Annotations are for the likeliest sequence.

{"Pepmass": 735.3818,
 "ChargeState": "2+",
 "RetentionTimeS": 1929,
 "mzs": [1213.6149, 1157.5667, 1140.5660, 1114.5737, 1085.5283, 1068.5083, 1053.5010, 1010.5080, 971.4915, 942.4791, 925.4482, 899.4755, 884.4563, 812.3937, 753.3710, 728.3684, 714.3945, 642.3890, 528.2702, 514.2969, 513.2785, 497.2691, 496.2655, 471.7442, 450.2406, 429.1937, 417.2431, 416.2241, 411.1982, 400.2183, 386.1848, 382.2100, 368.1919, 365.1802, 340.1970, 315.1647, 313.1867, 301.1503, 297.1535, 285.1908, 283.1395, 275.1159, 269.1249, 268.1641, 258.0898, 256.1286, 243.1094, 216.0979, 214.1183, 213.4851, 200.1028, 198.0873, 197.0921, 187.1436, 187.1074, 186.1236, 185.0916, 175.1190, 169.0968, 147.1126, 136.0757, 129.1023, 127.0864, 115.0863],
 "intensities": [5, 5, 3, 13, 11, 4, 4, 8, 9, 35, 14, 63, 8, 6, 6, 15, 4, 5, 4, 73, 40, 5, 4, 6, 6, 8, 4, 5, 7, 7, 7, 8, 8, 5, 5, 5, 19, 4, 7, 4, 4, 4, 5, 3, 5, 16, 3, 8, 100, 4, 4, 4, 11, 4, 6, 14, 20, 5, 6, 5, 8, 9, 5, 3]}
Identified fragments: 147.1126 y1 +K, 417.2431 y4 +GNV, 514.2969 y5 +P, 942.4791 y8 +PC(cam)K(carb), 471.7442 y8++, 1157.5667 y10 +SQ, 214.1183 b2 +VN, 313.1867 b3 +V, 400.2183 b4 +S, 528.2702 b5 +Q, 1053.5010 b9, 129.1023 y1-H2O, 497.2691 y5-NH3, 925.4482 y8-NH3, 197.0921 b2-NH3, 382.2100 b4-H2O, 186.1236 a2, 285.1908 a3, 169.0968 internal VS-H2O, 187.1074 internal VS, 198.0873 internal SQ-H2O, 216.0979 internal SQ, 258.0898 internal PC(cam), 269.1249 internal PGN, 283.1395 internal NVS-H2O, 297.1535 internal VSQ-H2O, 301.1503 internal NVS, 315.1647 internal VSQ, 368.1919 internal PGNV, 429.1937 internal PC(cam)K(carb)
Match: VNVSQPC(cam)K(carb)PGNVK [highly likely, 85%]
Modifications: carbamidomethylation on C7 and carbamylation on K8
Calculated monoisotopic mass: 1468.7456 Da
Error: +2.3 ppm
Matched intensity: 56%
Cleavages seen: 7 of 12
Organism: Dreissena polymorpha
Observed mass: 1468.749 Da

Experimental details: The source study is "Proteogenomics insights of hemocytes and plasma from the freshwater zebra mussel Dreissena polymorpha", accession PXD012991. Sample origin: Dreissena polymorpha. The protease used was trypsin. Which instrument? Q Exactive.